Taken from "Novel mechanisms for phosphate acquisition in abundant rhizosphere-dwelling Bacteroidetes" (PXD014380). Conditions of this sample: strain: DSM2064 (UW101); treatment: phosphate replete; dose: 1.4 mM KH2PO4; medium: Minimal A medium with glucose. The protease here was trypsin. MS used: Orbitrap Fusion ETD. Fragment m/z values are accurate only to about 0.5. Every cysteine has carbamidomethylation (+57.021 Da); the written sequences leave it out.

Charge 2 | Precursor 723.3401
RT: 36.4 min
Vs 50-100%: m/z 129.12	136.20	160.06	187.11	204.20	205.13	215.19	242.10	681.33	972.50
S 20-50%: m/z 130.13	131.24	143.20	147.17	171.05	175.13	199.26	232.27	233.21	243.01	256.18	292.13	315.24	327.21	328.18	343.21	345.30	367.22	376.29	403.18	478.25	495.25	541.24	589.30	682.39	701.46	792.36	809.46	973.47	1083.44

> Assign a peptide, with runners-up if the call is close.
MTLQYQGEQYGK
Estimated confidence: very high, 99%

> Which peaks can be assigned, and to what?
147.17 (y1) | 204.20 (y2) | 367.22 (y3) | 495.25 (y4) | 681.33 (y6) | 809.46 (y7) | 972.50 (y8) | 233.21 (b2) | 129.12 (y1-H2O) | 792.36 (y7-NH3) | 215.19 (b2-H2O) | 328.18 (b3-H2O) | 136.20 (immonium Y) | 682.39 (y6 13C) | 973.47 (y8 13C)